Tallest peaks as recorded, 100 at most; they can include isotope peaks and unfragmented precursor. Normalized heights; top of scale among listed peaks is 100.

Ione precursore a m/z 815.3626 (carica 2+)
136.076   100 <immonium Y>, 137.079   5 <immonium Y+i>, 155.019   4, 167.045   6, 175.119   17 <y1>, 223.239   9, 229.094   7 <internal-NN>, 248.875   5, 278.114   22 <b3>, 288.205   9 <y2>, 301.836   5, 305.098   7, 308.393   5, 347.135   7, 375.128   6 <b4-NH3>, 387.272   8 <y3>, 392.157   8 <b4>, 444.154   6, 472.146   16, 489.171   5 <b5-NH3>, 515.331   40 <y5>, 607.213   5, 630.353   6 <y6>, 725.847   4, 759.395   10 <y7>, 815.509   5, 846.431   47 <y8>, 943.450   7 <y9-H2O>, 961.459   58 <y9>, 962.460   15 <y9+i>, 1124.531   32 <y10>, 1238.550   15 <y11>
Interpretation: GGYNNYDSEDGAVLR (prob. 0.99)
Modified residues: none
Molecular formula: C68H100N20O27
Mass error: +2.4 ppm
Cleavages seen: 11 of 14
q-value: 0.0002
From protein: T-complex protein 1 subunit theta (SMACR_01988, A0A8S8ZQT0)
Residues: 16-30
Measured neutral mass: 1628.711 Da
Stretches of unproven order: G1-Y3, G11-A12

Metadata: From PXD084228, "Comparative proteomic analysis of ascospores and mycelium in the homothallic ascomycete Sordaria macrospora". Species: Sordaria macrospora. Sample details: genotype: wild type; medium: SWG medium. Protease used: trypsin. Data were collected with HCD fragmentation on Q Exactive HF.